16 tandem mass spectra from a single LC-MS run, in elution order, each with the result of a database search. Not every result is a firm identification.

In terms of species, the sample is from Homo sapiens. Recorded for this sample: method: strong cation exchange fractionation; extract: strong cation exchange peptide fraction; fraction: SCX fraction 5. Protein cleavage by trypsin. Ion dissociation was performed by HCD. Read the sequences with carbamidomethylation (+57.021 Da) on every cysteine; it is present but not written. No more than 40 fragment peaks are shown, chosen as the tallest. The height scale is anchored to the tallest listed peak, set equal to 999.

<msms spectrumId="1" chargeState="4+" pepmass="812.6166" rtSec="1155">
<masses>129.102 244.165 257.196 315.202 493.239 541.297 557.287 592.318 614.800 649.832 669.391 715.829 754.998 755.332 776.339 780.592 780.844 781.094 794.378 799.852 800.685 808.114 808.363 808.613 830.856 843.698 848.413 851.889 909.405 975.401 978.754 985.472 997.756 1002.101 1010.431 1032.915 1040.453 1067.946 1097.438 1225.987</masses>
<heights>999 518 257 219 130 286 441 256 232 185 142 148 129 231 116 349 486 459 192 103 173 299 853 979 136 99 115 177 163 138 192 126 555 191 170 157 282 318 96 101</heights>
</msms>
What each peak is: 244.165 = y2 +PK | 315.202 = y3 +A | 541.297 = y5 +PE | 669.391 = y6 +K | 592.318 = y10^2 | 649.832 = y11^2 +D | 794.378 = y14^2 +SSD | 851.889 = y15^2 +D | 909.405 = y16^2 +D | 1010.431 = y18^2 +SD | 1067.946 = y19^2 +D | 754.998 = y20^3 +K | 800.685 = y21^3 +H | 843.698 = y22^3 +E | 978.754 = y25^3 +FEE | 997.756 = y26^3 +G | 1040.453 = y27^3 +K | 780.592 = y27^4 | 257.196 = b2 +KK | 129.102 = b2^2 | 848.413 = b7 | 985.472 = b8 +H | 493.239 = b8^2 | 557.287 = b9^2 +K | 614.800 = b10^2 +D | 715.829 = b12^2 +SD | 830.856 = b14^2 +DD | 975.401 = b17^2 +SSD | 1032.915 = b18^2 +D | 1097.438 = b19^2 +E | 1225.987 = b21^2 +QE | 1002.101 = b26^3 | 808.114 = prec-H2O^4 | 808.363 = prec-NH3^4 | 755.332 = y20^3 iso1 | 780.844 = y27^4 iso1 | 781.094 = y27^4 iso2 | 808.613 = prec-NH3^4 iso1
Proposed sequence: KKGFEEEHKDSDDDSSDDEQEKKPEAPK
Match probability: 99%
Bonds covered: 19 of 27 | Protein match: Splicing factor 3B subunit 2 (SF3B2, Q13435) | Protein positions: 421-448

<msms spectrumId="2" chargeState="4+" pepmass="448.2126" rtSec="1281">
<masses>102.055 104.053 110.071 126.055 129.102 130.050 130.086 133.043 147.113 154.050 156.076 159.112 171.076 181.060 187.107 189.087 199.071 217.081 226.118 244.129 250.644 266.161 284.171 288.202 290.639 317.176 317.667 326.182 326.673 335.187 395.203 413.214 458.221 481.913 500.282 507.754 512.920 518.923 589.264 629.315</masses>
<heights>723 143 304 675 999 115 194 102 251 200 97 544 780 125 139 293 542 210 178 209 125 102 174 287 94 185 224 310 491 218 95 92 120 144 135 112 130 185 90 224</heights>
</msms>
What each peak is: 147.113 = y1 +K | 284.171 = y2 +H | 413.214 = y3 +E | 335.187 = y5^2 +QK | 458.221 = y7^2 +MD | 507.754 = y8^2 +V | 629.315 = y10^2 +DK | 481.913 = y12^3 +SV | 217.081 = b2 +ES | 129.102 = y1-H2O | 130.086 = y1-NH3 | 266.161 = y2-H2O | 395.203 = y3-H2O | 326.182 = y5-H2O^2 | 326.673 = y5-NH3^2 | 199.071 = b2-H2O | 102.055 = a1 | 189.087 = a2 | 159.112 = int. SV-CO | 187.107 = int. SV | 244.129 = int. DK | 104.053 = immonium M | 110.071 = immonium H
Proposed sequence: ESESVDKVMDQKEHK picked at isotope +1
Match probability: 90%
Bonds covered: 9 of 14 | Protein match: Heterogeneous nuclear ribonucleoprotein D0 (HNRNPD, Q14103) | Protein positions: 147-161

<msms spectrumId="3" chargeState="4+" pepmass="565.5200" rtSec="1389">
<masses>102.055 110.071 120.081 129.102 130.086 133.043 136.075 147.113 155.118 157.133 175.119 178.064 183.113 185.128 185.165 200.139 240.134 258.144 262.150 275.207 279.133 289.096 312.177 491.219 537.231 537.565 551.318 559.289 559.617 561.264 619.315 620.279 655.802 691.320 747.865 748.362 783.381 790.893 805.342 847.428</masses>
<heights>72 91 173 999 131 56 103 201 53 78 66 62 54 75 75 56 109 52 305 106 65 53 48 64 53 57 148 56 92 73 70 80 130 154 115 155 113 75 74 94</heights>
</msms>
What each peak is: 147.113 = y1 +K | 275.207 = y2 +K | 551.318 = y4 +FE | 289.096 = b2 +CQ | 805.342 = b13^2 | 537.231 = b13^3 | 129.102 = y1-H2O | 130.086 = y1-NH3 | 133.043 = a1 | 561.264 = prec-NH3^4 | 102.055 = immonium E | 120.081 = immonium F | 537.565 = b13^3 iso1
Proposed sequence: CQKEFEKDKADDDVFEKK
Match probability: 90%
Bonds covered: 5 of 17 | Protein match: Eukaryotic translation initiation factor 4 gamma 3 (EIF4G3, O43432) | Protein positions: 841-858

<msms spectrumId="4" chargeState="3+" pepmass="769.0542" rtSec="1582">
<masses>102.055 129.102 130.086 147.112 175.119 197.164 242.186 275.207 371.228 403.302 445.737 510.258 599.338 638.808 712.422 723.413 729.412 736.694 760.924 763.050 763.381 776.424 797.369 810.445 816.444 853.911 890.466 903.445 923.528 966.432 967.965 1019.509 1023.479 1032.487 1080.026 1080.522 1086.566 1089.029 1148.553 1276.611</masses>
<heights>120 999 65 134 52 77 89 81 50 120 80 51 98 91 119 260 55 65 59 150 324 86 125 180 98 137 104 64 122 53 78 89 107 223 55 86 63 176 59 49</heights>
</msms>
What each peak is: 147.112 = y1 +K | 275.207 = y2 +K | 403.302 = y3 +K | 776.424 = y7 | 890.466 = y8 +N | 445.737 = y8^2 | 1019.509 = y9 +E | 510.258 = y9^2 | 1148.553 = y10 +E | 1276.611 = y12 +GA | 638.808 = y12^2 | 797.369 = y15^2 +STE | 853.911 = y16^2 +L | 903.445 = y17^2 +V | 967.965 = y18^2 +E | 1032.487 = y19^2 +E | 1089.029 = y20^2 +L | 242.186 = b2 +KL | 371.228 = b3 +E | 599.338 = b5 +EV | 712.422 = b6 +L | 1086.566 = b10 | 1080.026 = b20^2 | 129.102 = y1-H2O | 130.086 = y1-NH3 | 1023.479 = y19-H2O^2 | 1080.522 = y20-NH3^2 | 763.050 = prec-H2O^3 | 763.381 = prec-NH3^3 | 102.055 = immonium E
Proposed sequence: KLEEVLSTEGAEENGNSDKKK
Match probability: 99%
Bonds covered: 15 of 20 | Protein match: Protein phosphatase 1G (PPM1G, O15355) | Protein positions: 521-541

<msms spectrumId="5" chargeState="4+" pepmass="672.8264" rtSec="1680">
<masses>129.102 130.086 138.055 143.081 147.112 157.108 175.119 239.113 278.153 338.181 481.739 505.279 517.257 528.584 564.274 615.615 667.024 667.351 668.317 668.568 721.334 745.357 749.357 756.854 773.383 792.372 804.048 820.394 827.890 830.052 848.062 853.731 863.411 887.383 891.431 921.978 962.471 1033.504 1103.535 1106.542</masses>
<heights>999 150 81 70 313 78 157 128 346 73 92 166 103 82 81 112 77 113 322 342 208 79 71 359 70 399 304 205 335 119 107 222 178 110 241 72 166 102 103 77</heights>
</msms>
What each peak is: 147.112 = y1 +K | 278.153 = y2 +M | 749.357 = y6 | 820.394 = y7 +A | 891.431 = y8 +A | 962.471 = y9 +A | 481.739 = y9^2 | 1033.504 = y10 +A | 517.257 = y10^2 | 745.357 = y16^2 | 830.052 = y24^3 | 853.731 = y25^3 +A | 564.274 = b9^2 | 721.334 = b13^2 | 756.854 = b14^2 +A | 792.372 = b15^2 +A | 528.584 = b15^3 | 827.890 = b16^2 +A | 863.411 = b17^2 +A | 804.048 = b24^3 | 129.102 = y1-H2O | 130.086 = y1-NH3 | 1103.535 = b22-H2O^2 | 668.317 = prec-NH3^4 | 143.081 = int. AA | 668.568 = prec-NH3^4 iso1
Proposed sequence: KAEQQQREEAGGEAAAAAAAERGEMK picked at isotope +1
Match probability: 90%
Bonds covered: 14 of 25 | Protein match: AT-rich interactive domain-containing protein 1A (ARID1A, O14497) | Protein positions: 26-51

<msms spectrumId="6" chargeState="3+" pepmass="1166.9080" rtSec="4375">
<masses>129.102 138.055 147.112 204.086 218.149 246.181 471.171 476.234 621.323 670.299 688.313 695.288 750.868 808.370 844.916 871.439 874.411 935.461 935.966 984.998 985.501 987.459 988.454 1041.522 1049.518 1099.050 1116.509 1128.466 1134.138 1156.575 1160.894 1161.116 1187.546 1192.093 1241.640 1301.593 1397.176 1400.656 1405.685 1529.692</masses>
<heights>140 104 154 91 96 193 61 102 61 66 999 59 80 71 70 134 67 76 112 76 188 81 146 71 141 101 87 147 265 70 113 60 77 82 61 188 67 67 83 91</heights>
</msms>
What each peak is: 147.112 = y1 +K | 218.149 = y2 +A | 476.234 = y4 +EE | 688.313 = y6 +PD | 874.411 = y8 +SV | 988.454 = y9 +N | 1116.509 = y10 +Q | 1187.546 = y11 +A | 1301.593 = y12 +N | 1400.656 = y13 +V | 1529.692 = y14 +E | 1041.522 = b8 | 1241.640 = b10 +SL | 621.323 = b10^2 | 871.439 = b15^2 | 935.461 = b16^2 +Q | 984.998 = b17^2 +V | 1049.518 = b18^2 +E | 1099.050 = b19^2 +V | 1405.685 = b25^2 | 129.102 = y1-H2O | 670.299 = y6-H2O | 1397.176 = b25-NH3^2 | 1160.894 = prec-NH3^3 | 471.171 = int. PDEE | 935.966 = b16^2 iso1 | 985.501 = b17^2 iso1
Proposed sequence: LRQKQEEESLGQVTDQVEVNAQNSVPDEEAK picked at isotope +1
Match probability: 90%
Bonds covered: 15 of 30 | Protein match: Caldesmon (CALD1, Q05682) | Protein positions: 50-80

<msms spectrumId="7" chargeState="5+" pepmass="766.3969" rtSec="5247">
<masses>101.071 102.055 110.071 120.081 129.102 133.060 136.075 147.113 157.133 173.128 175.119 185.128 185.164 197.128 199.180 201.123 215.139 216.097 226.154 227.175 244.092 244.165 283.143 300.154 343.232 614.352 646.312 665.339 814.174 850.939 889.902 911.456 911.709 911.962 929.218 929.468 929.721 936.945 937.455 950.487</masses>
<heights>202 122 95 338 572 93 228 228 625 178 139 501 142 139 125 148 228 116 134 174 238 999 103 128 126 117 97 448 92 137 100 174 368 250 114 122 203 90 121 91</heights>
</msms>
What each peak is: 147.113 = y1 +K | 244.165 = y2 +P | 343.232 = y3 +V | 185.128 = b2 +LA | 300.154 = b3 +D | 129.102 = y1-H2O | 226.154 = y2-H2O | 157.133 = a2 | 101.071 = immonium Q | 102.055 = immonium E | 120.081 = immonium F
Proposed sequence: LADQFLEEQKQETQKIQSNDGKELDINNQVVPK picked at isotope +1
Match probability: 55%

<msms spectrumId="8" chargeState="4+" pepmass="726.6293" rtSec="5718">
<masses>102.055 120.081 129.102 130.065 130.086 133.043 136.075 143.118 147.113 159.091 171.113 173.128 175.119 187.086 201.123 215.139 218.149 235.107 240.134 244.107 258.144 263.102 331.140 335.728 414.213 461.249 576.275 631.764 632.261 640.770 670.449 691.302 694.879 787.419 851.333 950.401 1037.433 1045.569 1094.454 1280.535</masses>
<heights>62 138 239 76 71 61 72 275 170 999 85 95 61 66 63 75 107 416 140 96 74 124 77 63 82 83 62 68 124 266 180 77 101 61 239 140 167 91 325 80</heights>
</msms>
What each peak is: 147.113 = y1 +K | 670.449 = y6 | 335.728 = y6^2 | 1045.569 = y9 +CTN | 263.102 = b2 +DF | 129.102 = y1-H2O | 130.086 = y1-NH3 | 235.107 = a2 | 102.055 = immonium E | 120.081 = immonium F | 133.043 = immonium C(cam)
Proposed sequence: DFETLKEKNDGEKQPVCTNPLSILK
Match probability: 60%

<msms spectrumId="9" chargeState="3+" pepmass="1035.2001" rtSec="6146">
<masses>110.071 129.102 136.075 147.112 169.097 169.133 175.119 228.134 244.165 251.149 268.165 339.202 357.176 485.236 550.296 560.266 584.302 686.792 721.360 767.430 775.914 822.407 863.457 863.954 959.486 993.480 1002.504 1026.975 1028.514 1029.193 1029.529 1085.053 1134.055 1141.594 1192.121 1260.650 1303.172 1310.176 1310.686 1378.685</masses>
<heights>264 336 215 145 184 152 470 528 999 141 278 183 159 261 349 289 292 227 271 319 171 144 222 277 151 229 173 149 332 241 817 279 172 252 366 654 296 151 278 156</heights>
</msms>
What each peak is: 175.119 = y1 +R | 550.296 = y4 +FLD | 863.457 = y15^2 | 1028.514 = y18^2 +SQD | 1085.053 = y19^2 +L | 1141.594 = y20^2 +L | 1192.121 = y21^2 +T | 1260.650 = y22^2 +H | 1310.176 = y23^2 +V | 959.486 = y25^3 +EQ | 228.134 = b2 +VQ | 357.176 = b3 +E | 485.236 = b4 +Q | 584.302 = b5 +V | 721.360 = b6 +H | 822.407 = b7 +T | 1378.685 = b12 | 1002.504 = b18^2 | 1310.686 = y11-NH3 | 1029.193 = prec-H2O^3 | 1029.529 = prec-NH3^3 | 110.071 = immonium H | 863.954 = y15^2 iso1
Proposed sequence: VQEQVHTLLSQDQAQAARLPPQDFLDR
Match probability: 90%
Bonds covered: 12 of 26 | Protein match: Cytoskeleton-associated protein 4 (CKAP4, Q07065) | Protein positions: 506-532

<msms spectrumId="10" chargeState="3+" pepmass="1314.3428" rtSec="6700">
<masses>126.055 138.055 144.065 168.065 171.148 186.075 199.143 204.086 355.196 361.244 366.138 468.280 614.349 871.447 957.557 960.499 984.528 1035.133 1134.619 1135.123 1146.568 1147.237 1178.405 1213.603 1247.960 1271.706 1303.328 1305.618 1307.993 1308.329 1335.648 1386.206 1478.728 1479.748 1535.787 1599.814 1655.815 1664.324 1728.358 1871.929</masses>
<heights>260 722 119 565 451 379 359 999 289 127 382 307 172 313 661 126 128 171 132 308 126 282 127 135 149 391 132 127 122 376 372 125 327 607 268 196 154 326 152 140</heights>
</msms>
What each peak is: 361.244 = y3 +TLK | 957.557 = y8 | 1271.706 = y11 +SQV | 1135.123 = y19^2 | 1386.206 = y23^2 | 1535.787 = y25^2 +IW | 1664.324 = y27^2 +QE | 1728.358 = y28^2 +Q | 1871.929 = y31^2 +SSL | 199.143 = b2 +VV | 614.349 = b6 | 871.447 = b8 +QE | 984.528 = b9 +I | 1213.603 = b20^2 | 1335.648 = b22^2 +Q(deam)D | 1655.815 = y27-NH3^2 | 355.196 = b4-H2O | 468.280 = b5-H2O | 171.148 = a2 | 1308.329 = prec-H2O^3
Proposed sequence: VVSSLQQEIWEEEDLNRKEIQ(deam)DSQVPLEKETLK
Match probability: 65%
Competing matches: VVSSLQQEIWEEEDLN(deam)RKEIQDSQVPLEKETLK (confidence 25%)
These differ only in where the modification sits.
Protein match: Nestin (NES, P48681) | Protein positions: 515-547

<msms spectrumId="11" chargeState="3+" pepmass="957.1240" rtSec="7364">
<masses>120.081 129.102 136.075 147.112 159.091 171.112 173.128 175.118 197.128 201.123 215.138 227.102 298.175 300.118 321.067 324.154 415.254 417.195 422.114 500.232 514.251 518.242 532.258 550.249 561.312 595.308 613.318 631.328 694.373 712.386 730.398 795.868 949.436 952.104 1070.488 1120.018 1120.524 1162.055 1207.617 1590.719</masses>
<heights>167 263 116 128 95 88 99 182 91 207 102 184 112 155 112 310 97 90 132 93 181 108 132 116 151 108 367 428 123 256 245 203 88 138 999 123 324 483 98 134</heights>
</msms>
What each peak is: 175.118 = y1 +R | 561.312 = y5 | 1590.719 = y14 | 795.868 = y14^2 | 1070.488 = y19^2 | 1120.018 = y20^2 +V | 201.123 = b2 +VT | 417.195 = b4 +DT | 518.242 = b5 +T | 631.328 = b6 +L | 730.398 = b7 +V | 500.232 = b5-H2O | 613.318 = b6-H2O | 712.386 = b7-H2O | 173.128 = a2 | 197.128 = int. VP | 215.138 = int. TL | 227.102 = int. PE | 324.154 = int. PEP | 415.254 = int. TTLV | 550.249 = int. PEPPE | 120.081 = immonium F | 1120.524 = y20^2 iso1
Proposed sequence: VTDTTLVPEPPEPGSFHCALCPAAFR
Match probability: 90%
Bonds covered: 8 of 25 | Protein match: Zinc finger protein 784 (ZNF784, Q8NCA9) | Protein positions: 50-75

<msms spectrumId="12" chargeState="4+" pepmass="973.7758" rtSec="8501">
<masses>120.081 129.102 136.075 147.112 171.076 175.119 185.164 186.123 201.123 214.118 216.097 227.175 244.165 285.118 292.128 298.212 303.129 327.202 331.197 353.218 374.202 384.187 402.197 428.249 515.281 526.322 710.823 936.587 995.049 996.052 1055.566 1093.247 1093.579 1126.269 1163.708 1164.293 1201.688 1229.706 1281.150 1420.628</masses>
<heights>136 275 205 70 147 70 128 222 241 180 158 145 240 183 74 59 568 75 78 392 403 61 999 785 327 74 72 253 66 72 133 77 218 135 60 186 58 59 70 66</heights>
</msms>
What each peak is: 147.112 = y1 +K | 331.197 = y3 +PS | 428.249 = y4 +P | 936.587 = y9 | 1163.708 = y11 +NL | 995.049 = y19^2 | 1093.247 = y32^3 | 1126.269 = y33^3 +V | 303.129 = b3 +STN | 402.197 = b4 +V | 515.281 = b5 +I | 129.102 = y1-H2O | 171.076 = b2-H2O | 285.118 = b3-H2O | 384.187 = b4-H2O | 374.202 = a4 | 186.123 = int. NV-CO | 201.123 = int. TV | 214.118 = int. NV | 216.097 = int. TN | 227.175 = int. LL | 327.202 = int. NVI | 120.081 = immonium F | 1093.579 = y32^3 iso1
Proposed sequence: STNVIVDSGGFDELGGLLKPTVASQNQNLPVAKLPPSK picked at isotope +1
Match probability: 70%
Competing matches: STNVIVDSGGFDELGGLLKPTVASQN(deam)QNLPVAKLPPSK (confidence 10%); STNVIVDSGGFDELGGLLKPTVASQNQ(deam)NLPVAKLPPSK (confidence 5%); STNVIVDSGGFDELGGLLKPTVASQ(deam)NQNLPVAKLPPSK (confidence 5%)
Protein match: Phosphatidylinositol-binding clathrin assembly protein (PICALM, Q13492) | Protein positions: 497-534

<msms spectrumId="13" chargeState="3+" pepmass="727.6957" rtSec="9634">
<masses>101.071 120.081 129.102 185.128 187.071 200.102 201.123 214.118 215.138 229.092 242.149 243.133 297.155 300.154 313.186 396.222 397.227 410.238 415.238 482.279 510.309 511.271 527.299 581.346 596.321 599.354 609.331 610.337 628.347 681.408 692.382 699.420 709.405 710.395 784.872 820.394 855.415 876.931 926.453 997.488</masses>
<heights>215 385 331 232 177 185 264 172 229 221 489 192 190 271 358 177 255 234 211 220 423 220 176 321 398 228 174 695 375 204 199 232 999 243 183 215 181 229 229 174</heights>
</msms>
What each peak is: 855.415 = y7 | 926.453 = y8 +A | 997.488 = y9 +A | 784.872 = y14^2 | 820.394 = y15^2 +A | 876.931 = y16^2 +L | 187.071 = b2 +AD | 300.154 = b3 +I | 129.102 = y1-H2O | 201.123 = y2-NH3 | 101.071 = immonium Q
Proposed sequence: ADIQLALEEAEAALEHEEAK picked at isotope +1
Match probability: 90%
Bonds covered: 8 of 19 | Protein match: Myosin-3 (MYH3, P11055) | Protein positions: 1539-1558

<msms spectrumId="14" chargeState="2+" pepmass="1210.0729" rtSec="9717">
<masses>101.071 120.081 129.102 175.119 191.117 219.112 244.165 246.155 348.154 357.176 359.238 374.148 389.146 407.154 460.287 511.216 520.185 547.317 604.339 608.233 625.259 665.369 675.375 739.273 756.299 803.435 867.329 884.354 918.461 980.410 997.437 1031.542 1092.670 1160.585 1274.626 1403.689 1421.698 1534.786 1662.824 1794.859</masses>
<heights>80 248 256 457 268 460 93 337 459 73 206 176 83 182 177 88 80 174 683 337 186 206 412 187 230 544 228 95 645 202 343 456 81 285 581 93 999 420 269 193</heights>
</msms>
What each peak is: 175.119 = y1 +R | 246.155 = y2 +A | 359.238 = y3 +L | 460.287 = y4 +T | 547.317 = y5 +S | 604.339 = y6 +G | 675.375 = y7 +A | 803.435 = y8 +Q | 918.461 = y9 +D | 1031.542 = y10 +L | 1160.585 = y11 +E | 1274.626 = y12 +N | 1421.698 = y13 +F | 1534.786 = y14 +I | 1662.824 = y15 +Q | 219.112 = b2 +AF | 348.154 = b3 +E | 511.216 = b4 +Y | 625.259 = b5 +N | 756.299 = b6 +M | 884.354 = b7 +Q | 997.437 = b8 +I | 1403.689 = y13-H2O | 608.233 = b5-NH3 | 739.273 = b6-NH3 | 867.329 = b7-NH3 | 980.410 = b8-NH3 | 191.117 = a2 | 357.176 = int. NEL | 374.148 = int. NMQ | 389.146 = int. EYN-H2O | 407.154 = int. EYN | 101.071 = immonium Q | 120.081 = immonium F
Proposed sequence: AFEYNMQIFNELDQAGSTLAR picked at isotope +1
Match probability: 90%
Bonds covered: 19 of 20 | Protein match: Heme oxygenase 2 (HMOX2, P30519) | Protein positions: 226-246

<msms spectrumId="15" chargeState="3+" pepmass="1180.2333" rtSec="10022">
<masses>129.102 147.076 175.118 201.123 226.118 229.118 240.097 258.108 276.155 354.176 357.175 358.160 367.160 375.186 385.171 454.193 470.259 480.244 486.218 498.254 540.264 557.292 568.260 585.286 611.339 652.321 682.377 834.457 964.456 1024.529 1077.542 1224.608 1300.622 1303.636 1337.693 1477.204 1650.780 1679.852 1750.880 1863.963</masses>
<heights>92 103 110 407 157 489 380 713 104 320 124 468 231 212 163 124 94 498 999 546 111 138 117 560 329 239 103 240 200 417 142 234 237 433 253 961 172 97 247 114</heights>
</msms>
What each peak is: 175.118 = y1 +R | 834.457 = y7 | 1303.636 = y11 | 652.321 = y11^2 | 1300.622 = y22^2 | 1477.204 = y25^2 +PQQ | 229.118 = b2 +DI | 358.160 = b3 +E | 486.218 = b4 +Q | 585.286 = b5 +V | 568.260 = b5-NH3 | 201.123 = a2 | 557.292 = a5 | 226.118 = int. PQ | 240.097 = int. EQ-H2O | 258.108 = int. EQ | 354.176 = int. PQQ | 357.175 = int. EQV | 470.259 = int. IEQV
Proposed sequence: DIEQVPQQPTYVQALFDFDPQEDGELGFRR picked at isotope +1
Match probability: 90%
Bonds covered: 8 of 29 | Protein match: Growth factor receptor-bound protein 2 (GRB2, P62993) | Protein positions: 150-179

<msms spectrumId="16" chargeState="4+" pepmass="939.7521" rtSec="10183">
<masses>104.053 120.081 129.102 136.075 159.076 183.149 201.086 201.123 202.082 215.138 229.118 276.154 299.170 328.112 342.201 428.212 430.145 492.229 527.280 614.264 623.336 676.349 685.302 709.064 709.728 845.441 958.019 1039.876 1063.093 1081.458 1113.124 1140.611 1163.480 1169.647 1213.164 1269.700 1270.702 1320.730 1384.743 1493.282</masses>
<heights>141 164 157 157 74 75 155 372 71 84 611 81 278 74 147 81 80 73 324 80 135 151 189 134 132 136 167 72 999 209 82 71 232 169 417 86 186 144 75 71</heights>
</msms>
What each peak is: 276.154 = y2 +EK | 492.229 = y4 +SE | 676.349 = y6 +AI | 958.019 = y17^2 | 1063.093 = y19^2 +PI | 709.064 = y19^3 | 1169.647 = y21^2 +NV | 1213.164 = y22^2 +S | 1269.700 = y23^2 +I | 1384.743 = y25^2 +ET | 229.118 = b2 +VE | 342.201 = b3 +L | 527.280 = b5 +NA | 129.102 = y1-H2O | 623.336 = b6-NH3 | 201.123 = a2 | 202.082 = int. SN | 215.138 = int. TI | 299.170 = int. LNA | 428.212 = int. ELNA | 104.053 = immonium M
Proposed sequence: VELNALMTDETISNVPILILGNKIDRTDAISEEK picked at isotope +1
Match probability: 90%
Bonds covered: 12 of 33 | Protein match: Small COPII coat GTPase SAR1A (SAR1A, Q9NR31) | Protein positions: 113-146